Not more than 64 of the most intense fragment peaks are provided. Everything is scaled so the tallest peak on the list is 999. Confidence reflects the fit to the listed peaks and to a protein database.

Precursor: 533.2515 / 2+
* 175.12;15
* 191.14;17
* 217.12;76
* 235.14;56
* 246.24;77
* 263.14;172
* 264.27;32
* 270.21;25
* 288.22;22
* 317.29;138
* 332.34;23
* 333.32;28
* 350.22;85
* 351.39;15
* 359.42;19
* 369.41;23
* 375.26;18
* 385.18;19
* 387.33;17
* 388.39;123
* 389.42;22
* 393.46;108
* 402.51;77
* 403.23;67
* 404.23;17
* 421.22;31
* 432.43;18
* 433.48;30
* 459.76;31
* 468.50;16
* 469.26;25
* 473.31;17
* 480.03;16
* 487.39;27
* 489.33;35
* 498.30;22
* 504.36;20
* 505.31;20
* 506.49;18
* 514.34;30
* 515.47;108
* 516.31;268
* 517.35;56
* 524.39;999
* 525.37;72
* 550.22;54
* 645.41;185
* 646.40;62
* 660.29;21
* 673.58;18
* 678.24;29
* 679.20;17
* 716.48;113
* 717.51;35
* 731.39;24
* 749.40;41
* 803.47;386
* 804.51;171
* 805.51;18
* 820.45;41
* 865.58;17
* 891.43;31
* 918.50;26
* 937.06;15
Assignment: FDSAEQAAAR
ID confidence: 0.99
Modified residues: none
Formula: C44H68N14O17
Share of listed intensity explained: 79%
Bonds covered: 9 of 9
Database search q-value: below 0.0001
Neutral mass: 1064.488 Da
Fragment ions: a2 = 235.14 | y2 = 246.24 | b2 = 263.14 | y3 = 317.29 | b3-18 = 332.34 | b3 = 350.22 | b3 M+1 = 351.39 | y4 = 388.39 | y4 M+1 = 389.42 | y8-18(2+) = 393.46 | b4-18 = 403.23 | b4-18 M+1 = 404.23 | b4 = 421.22 | y9(2+) = 459.76 | y5 = 516.31 | y5 M+1 = 517.35 | p-18(2+) = 524.39 | b5 = 550.22 | y6 = 645.41 | y6 M+1 = 646.40 | b6-18 = 660.29 | b6 = 678.24 | y7 = 716.48 | y7 M+1 = 717.51 | b7-18 = 731.39 | b7 = 749.40 | y8 = 803.47 | y8 M+1 = 804.51 | b8 = 820.45 | b9 = 891.43 | y9 = 918.50

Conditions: Species listed for the study: Bathymodiolus thermophilus and Bathymodiolus azoricus. Sample conditions: material: gill tissue. The digestion used trypsin. Low-resolution MS/MS; allow 0.5 m/z on fragment masses.